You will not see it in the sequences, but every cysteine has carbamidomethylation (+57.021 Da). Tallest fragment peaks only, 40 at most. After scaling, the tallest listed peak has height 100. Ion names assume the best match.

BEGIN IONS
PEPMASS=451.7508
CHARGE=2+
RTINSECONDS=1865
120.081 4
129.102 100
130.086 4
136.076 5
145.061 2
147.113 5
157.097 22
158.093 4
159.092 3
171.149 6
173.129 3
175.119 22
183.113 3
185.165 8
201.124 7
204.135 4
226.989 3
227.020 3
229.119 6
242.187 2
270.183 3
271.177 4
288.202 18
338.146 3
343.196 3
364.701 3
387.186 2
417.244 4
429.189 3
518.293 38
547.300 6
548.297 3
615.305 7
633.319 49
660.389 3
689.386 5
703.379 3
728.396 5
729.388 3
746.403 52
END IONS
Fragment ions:
a2	129.10
y6	746.40
y5	633.32
y4	518.29
y1	175.12
b2	157.10
y2	288.20
b6	615.31
internal-LD-CO	201.12
internal-LD	229.12
y3	417.24
y1-NH3	158.09
y2-NH3	271.18
y6-H2O++	364.70
b3	270.18
a3	242.19
What it could be:
#1 GVLDTELR | 99%
Molecular formula: C38H67N11O14
Precursor mass error: +0.2 ppm
Explained intensity: 79%
Bonds covered: 6 of 7
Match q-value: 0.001
Protein's organism: Homo sapiens
Peptide ends: one end was not made by the enzyme
Order not shown by the fragments: G1-V2

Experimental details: The sample was sourced from Homo sapiens. Proteolytic enzyme: trypsin. The instrument in this experiment was Orbitrap Exploris 480; ions were fragmented by HCD.